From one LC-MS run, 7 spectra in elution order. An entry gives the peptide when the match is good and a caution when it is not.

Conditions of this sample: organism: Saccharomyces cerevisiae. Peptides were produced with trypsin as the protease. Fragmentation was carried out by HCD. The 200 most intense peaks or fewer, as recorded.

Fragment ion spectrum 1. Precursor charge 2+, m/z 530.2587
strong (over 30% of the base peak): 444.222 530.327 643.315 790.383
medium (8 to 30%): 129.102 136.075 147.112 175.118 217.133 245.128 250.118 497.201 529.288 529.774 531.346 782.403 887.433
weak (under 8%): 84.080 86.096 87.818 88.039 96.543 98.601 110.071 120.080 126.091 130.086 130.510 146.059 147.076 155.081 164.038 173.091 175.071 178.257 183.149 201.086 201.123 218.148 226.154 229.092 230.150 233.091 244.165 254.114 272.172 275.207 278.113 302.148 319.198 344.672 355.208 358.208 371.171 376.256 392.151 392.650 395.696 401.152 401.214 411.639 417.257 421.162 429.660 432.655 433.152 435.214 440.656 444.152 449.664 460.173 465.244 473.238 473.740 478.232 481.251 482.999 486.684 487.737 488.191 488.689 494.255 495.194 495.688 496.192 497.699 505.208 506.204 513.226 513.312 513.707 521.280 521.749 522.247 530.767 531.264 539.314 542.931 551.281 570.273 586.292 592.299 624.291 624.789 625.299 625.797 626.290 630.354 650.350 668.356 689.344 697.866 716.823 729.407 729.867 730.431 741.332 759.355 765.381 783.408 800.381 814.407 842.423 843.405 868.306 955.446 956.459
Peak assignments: 250.118 a2, 782.403 y6, 129.102 y1-H2O, 147.112 y1, 136.075 Imm-Y, 84.080 Imm-K-NH3, 783.408 y6 13C, 522.247 p-NH3 2+ 13C, 278.113 b2, 473.238 y7 2+, 521.749 p-NH3 2+, 376.256 y3, 668.356 y5, 275.207 y2, 765.381 y6-NH3, 392.151 b3, 130.086 y1-NH3, 650.350 y5-H2O, 539.314 y4, 473.740 y7 2+ 13C
Suggested sequence: NYNEYTKK, probability 0.90
Mods: none | Measured neutral mass: 1058.503 Da

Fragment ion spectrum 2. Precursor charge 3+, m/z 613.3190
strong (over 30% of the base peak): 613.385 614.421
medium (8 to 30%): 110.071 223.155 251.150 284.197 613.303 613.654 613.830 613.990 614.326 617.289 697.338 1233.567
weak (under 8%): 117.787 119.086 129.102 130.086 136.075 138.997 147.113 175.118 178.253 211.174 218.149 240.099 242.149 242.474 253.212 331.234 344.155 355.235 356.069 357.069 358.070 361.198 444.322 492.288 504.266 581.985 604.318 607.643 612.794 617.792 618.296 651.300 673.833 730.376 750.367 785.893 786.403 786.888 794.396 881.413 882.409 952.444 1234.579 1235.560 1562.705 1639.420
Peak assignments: 617.289 y11 2+, 223.155 a2, 697.338 y6, 110.071 Imm-H, 1233.567 y11, 251.150 b2, 785.893 y14-NH3 2+, 355.235 LQL internal, 175.118 y1, 794.396 y14 2+, 1234.579 y11 13C, 730.376 y13 2+, 617.792 y11 2+ 13C, 607.643 p-NH3 3+, 492.288 b4, 618.296 y11 2+ 13C2, 242.149 LQ internal, 673.833 y12 2+, 361.198 b3-H2O
Suggested sequence: HLQLLPSSHQGHDVNR, probability 0.90
Mods: none | Measured neutral mass: 1836.935 Da

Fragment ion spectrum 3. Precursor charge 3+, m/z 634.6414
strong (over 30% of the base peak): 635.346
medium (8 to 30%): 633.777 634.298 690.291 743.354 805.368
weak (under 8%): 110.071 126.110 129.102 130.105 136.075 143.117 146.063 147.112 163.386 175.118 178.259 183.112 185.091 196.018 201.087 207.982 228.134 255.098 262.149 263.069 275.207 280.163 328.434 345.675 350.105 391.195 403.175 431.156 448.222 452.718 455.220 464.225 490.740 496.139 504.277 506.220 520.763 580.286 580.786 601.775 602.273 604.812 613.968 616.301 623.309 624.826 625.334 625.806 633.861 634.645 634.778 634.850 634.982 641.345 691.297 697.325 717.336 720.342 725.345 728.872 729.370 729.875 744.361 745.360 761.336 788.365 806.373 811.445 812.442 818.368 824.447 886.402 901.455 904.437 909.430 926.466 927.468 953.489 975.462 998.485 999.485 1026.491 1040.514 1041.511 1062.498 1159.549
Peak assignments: 805.368 y7, 743.354 b7, 129.102 y1-H2O, 275.207 y2, 580.286 y11 2+, 904.437 y8, 806.373 y7 13C, 147.112 y1, 998.485 b10, 909.430 b9-H2O, 1159.549 y11, 744.361 b7 13C, 616.301 y5-NH3, 580.786 y11 2+ 13C, 345.675 y6 2+, 999.485 b10 13C, 728.872 y14 2+, 975.462 y9, 455.220 b9-H2O 2+, 745.360 b7 13C2, 725.345 b7-H2O, 452.718 y8 2+, 1062.498 y10, 729.875 y14 2+ 13C2, 490.740 b10-H2O 2+, 504.277 y4, 729.370 y14 2+ 13C, 720.342 y14-NH3 2+, 464.225 b9 2+, 130.105 y1-H2O 13C
Suggested sequence: DSDKPSLPSAVDGENDKK, probability 0.99
Mods: none | Measured neutral mass: 1900.902 Da

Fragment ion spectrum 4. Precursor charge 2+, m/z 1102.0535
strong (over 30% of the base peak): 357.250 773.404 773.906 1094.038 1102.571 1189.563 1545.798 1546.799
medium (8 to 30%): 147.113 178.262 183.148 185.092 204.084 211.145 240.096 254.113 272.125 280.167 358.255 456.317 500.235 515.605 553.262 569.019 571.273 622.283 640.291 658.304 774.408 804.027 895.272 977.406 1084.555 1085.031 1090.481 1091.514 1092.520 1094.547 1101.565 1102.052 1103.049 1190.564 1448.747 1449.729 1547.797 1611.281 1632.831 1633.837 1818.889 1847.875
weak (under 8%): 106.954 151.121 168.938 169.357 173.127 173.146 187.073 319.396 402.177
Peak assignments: 1545.798 y14, 357.250 y3, 1546.799 y14 13C, 773.404 y14 2+, 773.906 y14 2+ 13C, 500.235 b5, 1547.797 y14 13C2, 254.113 b3-H2O, 553.262 b6-H2O, 774.408 y14 2+ 13C2, 1818.889 y17, 1102.052 p 2+, 456.317 y4, 1633.837 y15 13C, 272.125 b3, 1632.831 y15, 658.304 b7, 640.291 b7-H2O, 1448.747 y13, 358.255 y3 13C, 185.092 b2, 147.113 y1, 571.273 b6, 211.145 PI internal, 183.148 PI-CO internal, 187.073 DA internal
Suggested sequence: SPSIDASPPENNSSHNIVPIK, probability 0.99
Mods: none | Measured neutral mass: 2202.092 Da

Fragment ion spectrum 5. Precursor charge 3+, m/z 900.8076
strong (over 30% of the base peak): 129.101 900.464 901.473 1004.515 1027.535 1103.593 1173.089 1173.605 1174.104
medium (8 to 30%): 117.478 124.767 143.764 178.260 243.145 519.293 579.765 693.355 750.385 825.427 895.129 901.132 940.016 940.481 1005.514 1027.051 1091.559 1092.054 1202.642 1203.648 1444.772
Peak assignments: 1004.515 y9, 129.101 y1-H2O, 1103.593 y10, 1173.089 y21 2+, 519.293 b4, 1091.559 y20 2+, 1092.054 y20 2+ 13C, 940.016 y17 2+, 1444.772 y13, 1005.514 y9 13C, 895.129 p-NH3 3+, 1027.051 y19 2+, 1202.642 y11, 1203.648 y11 13C, 243.145 NK internal
Suggested sequence: INKYESSPSHIELVVTEKEEAVAK, probability 0.90
Mods: none | Measured neutral mass: 2699.401 Da

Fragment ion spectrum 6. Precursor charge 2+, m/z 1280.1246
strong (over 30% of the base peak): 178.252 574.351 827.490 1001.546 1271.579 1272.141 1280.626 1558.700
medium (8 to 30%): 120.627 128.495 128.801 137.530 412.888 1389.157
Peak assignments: 827.490 y8, 1001.546 y9, 574.351 y5, 1558.700 b14
Suggested sequence: ENTEGEYSGIEHIVC[+71.0371]PGVVQSIK, probability 0.60
Measured neutral mass: 2558.235 Da

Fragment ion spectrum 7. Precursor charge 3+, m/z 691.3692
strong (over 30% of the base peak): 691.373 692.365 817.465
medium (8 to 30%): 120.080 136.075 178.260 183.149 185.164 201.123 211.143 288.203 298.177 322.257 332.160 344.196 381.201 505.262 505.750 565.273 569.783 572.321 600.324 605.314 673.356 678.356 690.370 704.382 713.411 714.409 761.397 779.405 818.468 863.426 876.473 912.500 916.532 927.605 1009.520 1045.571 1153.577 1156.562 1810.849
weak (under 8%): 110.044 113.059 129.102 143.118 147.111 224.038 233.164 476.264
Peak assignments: 817.465 y7, 120.080 Imm-F, 704.382 y6, 678.356 b6, 761.397 b7-H2O, 505.262 b9-H2O 2+, 916.532 y8, 818.468 y7 13C, 569.783 b10-H2O 2+, 1045.571 y9, 1009.520 b9-H2O, 565.273 b5, 1156.562 b10, 605.314 y5, 779.405 b7, 505.750 b9-NH3 2+, 381.201 b7-H2O 2+, 147.111 y1, 476.264 y4, 129.102 y1-H2O
Suggested sequence: HNELALTFTEVIVEDLTK, probability 0.99
Mods: none | Measured neutral mass: 2071.086 Da